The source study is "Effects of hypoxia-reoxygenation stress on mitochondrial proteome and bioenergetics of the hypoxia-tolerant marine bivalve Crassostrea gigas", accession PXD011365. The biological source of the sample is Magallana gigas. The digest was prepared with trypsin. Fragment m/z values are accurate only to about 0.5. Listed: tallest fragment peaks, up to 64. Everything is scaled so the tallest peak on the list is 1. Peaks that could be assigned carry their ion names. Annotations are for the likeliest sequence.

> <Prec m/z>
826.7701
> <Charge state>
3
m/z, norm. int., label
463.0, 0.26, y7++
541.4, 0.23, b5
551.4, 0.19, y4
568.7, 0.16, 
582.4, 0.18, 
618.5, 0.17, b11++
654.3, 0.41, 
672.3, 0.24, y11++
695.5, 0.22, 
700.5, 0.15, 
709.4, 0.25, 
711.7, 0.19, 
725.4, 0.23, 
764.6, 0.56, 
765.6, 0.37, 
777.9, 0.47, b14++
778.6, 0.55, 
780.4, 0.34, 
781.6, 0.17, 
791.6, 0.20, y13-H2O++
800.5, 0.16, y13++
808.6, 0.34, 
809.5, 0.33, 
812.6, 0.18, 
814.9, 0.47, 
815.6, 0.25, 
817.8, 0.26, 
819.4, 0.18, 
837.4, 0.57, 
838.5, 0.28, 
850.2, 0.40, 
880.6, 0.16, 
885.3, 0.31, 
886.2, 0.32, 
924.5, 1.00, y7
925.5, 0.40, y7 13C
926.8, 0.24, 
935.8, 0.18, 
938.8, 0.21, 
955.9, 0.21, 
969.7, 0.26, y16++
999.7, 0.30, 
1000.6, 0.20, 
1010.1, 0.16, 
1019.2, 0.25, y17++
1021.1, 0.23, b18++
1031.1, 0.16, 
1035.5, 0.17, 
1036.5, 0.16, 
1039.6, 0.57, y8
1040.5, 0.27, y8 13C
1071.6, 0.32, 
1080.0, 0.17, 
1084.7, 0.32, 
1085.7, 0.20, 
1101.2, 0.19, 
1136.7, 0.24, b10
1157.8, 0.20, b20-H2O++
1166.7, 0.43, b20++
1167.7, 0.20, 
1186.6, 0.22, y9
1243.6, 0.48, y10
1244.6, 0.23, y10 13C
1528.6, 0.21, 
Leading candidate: VDNLVKPLQEVGFDPFEIQYK
Chance of being right: 0.99
Formula: C116H176N26O34
Monoisotopic mass: 2477.2842 Da
Share of listed intensity explained: 37%
Backbone bonds with an ion: 11 of 20
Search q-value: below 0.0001
Neutral mass: 2477.288 Da
Residues the ladder does not order: V1-L4, K6-L8, Q9-E10, P15-E17, Q19-Y20